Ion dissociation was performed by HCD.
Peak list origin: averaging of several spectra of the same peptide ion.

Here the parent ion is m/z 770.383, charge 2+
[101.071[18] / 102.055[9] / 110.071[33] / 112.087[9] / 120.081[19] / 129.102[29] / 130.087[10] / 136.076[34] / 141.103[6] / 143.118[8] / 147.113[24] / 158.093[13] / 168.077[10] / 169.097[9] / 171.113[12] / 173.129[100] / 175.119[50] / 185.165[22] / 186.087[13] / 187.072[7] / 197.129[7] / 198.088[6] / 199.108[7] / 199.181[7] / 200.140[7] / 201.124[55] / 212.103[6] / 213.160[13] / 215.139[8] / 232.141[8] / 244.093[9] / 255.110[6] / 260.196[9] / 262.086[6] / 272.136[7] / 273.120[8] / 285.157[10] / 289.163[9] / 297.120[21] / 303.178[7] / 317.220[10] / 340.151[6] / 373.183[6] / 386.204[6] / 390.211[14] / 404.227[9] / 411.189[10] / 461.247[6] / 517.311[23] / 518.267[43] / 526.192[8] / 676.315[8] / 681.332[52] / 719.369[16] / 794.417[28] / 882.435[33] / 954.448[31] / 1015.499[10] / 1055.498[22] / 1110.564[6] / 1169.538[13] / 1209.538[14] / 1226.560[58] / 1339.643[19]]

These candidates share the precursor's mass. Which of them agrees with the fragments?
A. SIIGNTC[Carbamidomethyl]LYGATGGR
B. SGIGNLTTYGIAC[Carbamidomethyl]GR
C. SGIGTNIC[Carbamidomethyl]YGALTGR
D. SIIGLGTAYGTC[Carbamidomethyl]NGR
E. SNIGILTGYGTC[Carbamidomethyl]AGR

Best fit: A

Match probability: 0.99
Ion assignments:
m/z 175.119: y1
m/z 232.141: y2
m/z 289.163: y3
m/z 390.211: y4
m/z 461.247: y5
m/z 518.267: y6
m/z 681.332: y7
m/z 794.417: y8
m/z 954.448: y9
m/z 1055.498: y10
m/z 1169.538: y11
m/z 1226.560: y12
m/z 1339.643: y13
m/z 201.124: b2
m/z 158.093: y1-NH3
m/z 272.136: y3-NH3
m/z 373.183: y4-NH3
m/z 1209.538: y12-NH3
m/z 173.129: a2
m/z 143.118: int(IG-CO)
m/z 171.113: int(IG)
m/z 255.110: int(GNT-H2O)
m/z 262.086: int(TC[Carbamidomethyl])
m/z 273.120: int(GNT)
m/z 285.157: int(IGN)
m/z 386.204: int(IGNT)
m/z 112.087: imm(R-NH3)
m/z 136.076: imm(Y)